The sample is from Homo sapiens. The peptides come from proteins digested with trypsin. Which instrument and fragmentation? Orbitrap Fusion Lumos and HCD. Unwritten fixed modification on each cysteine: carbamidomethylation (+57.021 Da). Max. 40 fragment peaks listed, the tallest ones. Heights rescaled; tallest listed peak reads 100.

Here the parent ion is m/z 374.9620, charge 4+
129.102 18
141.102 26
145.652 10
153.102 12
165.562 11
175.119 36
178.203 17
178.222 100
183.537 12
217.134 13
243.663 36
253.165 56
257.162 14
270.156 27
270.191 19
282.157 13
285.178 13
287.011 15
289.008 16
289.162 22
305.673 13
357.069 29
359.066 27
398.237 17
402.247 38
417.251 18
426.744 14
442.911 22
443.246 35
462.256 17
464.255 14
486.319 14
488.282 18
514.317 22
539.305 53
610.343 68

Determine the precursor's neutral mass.
A neutral mass of 1495.819 Da follows from (m/z − 1.00728) × 4.

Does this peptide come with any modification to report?
Yes, as follows: a diglycine remnant of ubiquitin on K6.

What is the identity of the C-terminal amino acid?
Arginine, i.e. R.

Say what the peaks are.
y1 +R 175.12
y2 +N 289.16
y3 +L 402.25
y4 +H 539.31
y4++ 270.16
y5 +A 610.34
y5++ 305.67
y6++ +K(gg) 426.74
b2 +IR 270.19
b4 +PF 514.32
b2-NH3 253.17
a4 486.32

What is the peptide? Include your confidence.
- IRPFMK(gg)AHLNR | confident

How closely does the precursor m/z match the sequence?
Referenced to the computed m/z of 374.9621, the error is -0.4 ppm.

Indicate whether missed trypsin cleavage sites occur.
There are none.